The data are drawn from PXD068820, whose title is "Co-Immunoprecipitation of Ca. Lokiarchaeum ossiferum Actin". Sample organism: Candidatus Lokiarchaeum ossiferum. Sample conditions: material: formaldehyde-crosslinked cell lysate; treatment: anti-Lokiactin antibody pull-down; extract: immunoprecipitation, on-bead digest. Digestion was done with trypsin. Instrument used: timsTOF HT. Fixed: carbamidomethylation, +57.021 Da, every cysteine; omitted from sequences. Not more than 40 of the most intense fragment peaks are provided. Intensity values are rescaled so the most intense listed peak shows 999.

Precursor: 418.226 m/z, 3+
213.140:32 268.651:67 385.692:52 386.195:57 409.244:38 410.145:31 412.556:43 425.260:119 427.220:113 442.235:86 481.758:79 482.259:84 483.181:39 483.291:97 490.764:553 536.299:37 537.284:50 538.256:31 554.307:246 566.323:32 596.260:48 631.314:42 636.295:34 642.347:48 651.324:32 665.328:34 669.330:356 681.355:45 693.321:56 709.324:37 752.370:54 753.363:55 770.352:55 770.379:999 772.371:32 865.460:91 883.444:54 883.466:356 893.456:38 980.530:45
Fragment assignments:
y4-H2O^2: 268.651
y6^2: 385.692
precursor-NH3^3: 412.556
y3: 425.260
PLTD internal: 427.220
y7^2: 442.235
y8-H2O^2: 481.758
y8-H2O^2 iso1: 482.259
TDEH internal: 483.181
b5: 483.291
y8^2: 490.764
y4-H2O: 536.299
y4-NH3: 537.284
y4: 554.307
b6-H2O: 566.323
y5-H2O: 651.324
y5: 669.330
b7-H2O: 681.355
PLTDEH internal: 693.321
y6-H2O: 752.370
y6-NH3: 753.363
y6: 770.379
y7-H2O: 865.460
y7: 883.466
y8: 980.530
Putative peptide: GSKPLTDEHIR
Confidence: 0.99
Next best: n/a
Modified residues: none
Formula: C53H89N17O18
Monoisotopic mass: 1251.6571 Da
Share of listed intensity explained: 86%
Bond coverage: 6 of 10
Source protein: Large ribosomal subunit protein uL30 (rpl30, A0ABY6HWQ2)
Species: Candidatus Lokiarchaeum
Neutral mass: 1251.656 Da
Residues whose order the peaks leave open: G1-K3, H9-R11